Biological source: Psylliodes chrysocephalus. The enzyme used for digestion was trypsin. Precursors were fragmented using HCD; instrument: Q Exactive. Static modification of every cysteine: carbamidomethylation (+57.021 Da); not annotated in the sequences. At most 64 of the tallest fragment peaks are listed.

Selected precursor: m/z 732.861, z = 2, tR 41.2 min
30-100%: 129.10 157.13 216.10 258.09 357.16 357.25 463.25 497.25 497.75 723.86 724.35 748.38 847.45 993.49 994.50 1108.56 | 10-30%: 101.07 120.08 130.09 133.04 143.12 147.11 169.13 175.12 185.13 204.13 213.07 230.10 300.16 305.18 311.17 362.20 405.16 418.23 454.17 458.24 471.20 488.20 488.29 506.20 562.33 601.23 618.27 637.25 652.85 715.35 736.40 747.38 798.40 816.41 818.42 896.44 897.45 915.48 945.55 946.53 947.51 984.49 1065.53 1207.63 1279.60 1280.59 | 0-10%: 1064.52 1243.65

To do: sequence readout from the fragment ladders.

Precursor m/z 732.861 at 2+ works out to 1463.707 Da neutral mass.

y ladder, read from the C-terminal end, beginning with water plus a proton (19.018):
y1 147.11: +128.09 = K
y2 204.13: +57.02 = G
y3 305.18: +101.05 = T
y4 362.20: +57.02 = G
y5 463.25: +101.05 = T
y 748.38: +285.13 = possibly E + R, or V + W
y 847.45: +99.07 = V
y 1108.56: +261.11 = possibly F + N
y 1207.63: +99.07 = V
Interval from the last y ion to the full peptide (MH+): 257.08 = possibly C(+57.02) + P, or E + Q

b-ion series, N-terminus onward, starting at 1.007 (a proton):
b2 258.09: +257.08 = possibly C(+57.02) + P, or E + Q
b3 357.16: +99.07 = V
b4 471.20: +114.04 = N
b5 618.27: +147.07 = F

Reading, N- to C-terminus: (257.08 Da)VNFV(285.13 Da)TGTGK (unresolved stretches are given as masses).

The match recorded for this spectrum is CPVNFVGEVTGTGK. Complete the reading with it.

The gap of 257.08 is C(+57.02)P, calculated 257.083.
The gap of 285.13 is GEV, calculated 285.132.
Its calculated mass is 1463.708 Da, and the precursor gives 1463.707.

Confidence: almost certain
Fragment annotation:
  120.08 Imm-F
  129.10 y1-H2O
  130.09 y1-NH3
  133.04 a1
  147.11 y1
  204.13 y2
  216.10 GTG internal
  230.10 a2
  258.09 b2
  305.18 y3
  357.16 b3
  362.20 y4
  454.17 b4-NH3
  458.24 PVNF internal
  463.25 y5
  471.20 b4
  618.27 b5
  652.85 y13^2
  723.86 p-H2O^2
  724.35 p-NH3^2
  748.38 y8
  847.45 y9
  1108.56 y11
  1207.63 y12
Probably co-isolated: ALDSMQASLEAEAK (2+), giving b2 185.13, b3 300.16, y4 418.23, y7 747.38, y8 818.42